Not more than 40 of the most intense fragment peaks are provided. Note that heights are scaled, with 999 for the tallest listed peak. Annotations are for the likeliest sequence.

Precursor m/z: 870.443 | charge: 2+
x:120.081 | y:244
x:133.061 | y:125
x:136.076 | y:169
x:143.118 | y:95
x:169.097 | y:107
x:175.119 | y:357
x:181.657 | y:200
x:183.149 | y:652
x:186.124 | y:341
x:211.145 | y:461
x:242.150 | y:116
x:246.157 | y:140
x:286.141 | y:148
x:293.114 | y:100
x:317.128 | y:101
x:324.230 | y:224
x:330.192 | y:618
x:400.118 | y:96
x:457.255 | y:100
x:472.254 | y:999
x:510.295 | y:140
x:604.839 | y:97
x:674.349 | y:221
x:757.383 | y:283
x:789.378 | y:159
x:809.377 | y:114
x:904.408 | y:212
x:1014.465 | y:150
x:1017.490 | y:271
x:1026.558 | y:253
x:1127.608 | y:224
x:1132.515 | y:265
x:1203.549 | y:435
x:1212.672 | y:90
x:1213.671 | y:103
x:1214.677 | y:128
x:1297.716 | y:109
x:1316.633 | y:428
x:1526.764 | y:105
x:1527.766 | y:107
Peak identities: 175.119: y1, 674.349: y5, 789.378: y6, 904.408: y7, 1017.490: y8, 1132.515: y9, 1203.549: y10, 1316.633: y11, 1526.764: y13, 186.124: a2, 324.230: int. PIL, 510.295: int. PILAD, 1527.766: y13 iso1
Ranked matches:
- NVPILADIDDEQLER: near certain, 99%
Modifications: none; Formula: C74H122N20O28; Monoisotopic mass: 1738.8737 Da; Matched intensity: 35%; Bond coverage: 9 of 14; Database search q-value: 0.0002; Source protein: Uncharacterized NTE family protein Rv2565 (Rv2565, P9WIY7); Protein positions: 21-35; Precursor neutral mass: 1738.871 Da; Order taken from the database: N1-V2, P3-I4, E11-E14

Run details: Organism(s): Mycobacterium tuberculosis H37Rv. The proteins were cleaved with trypsin. MS instrument: Orbitrap Eclipse.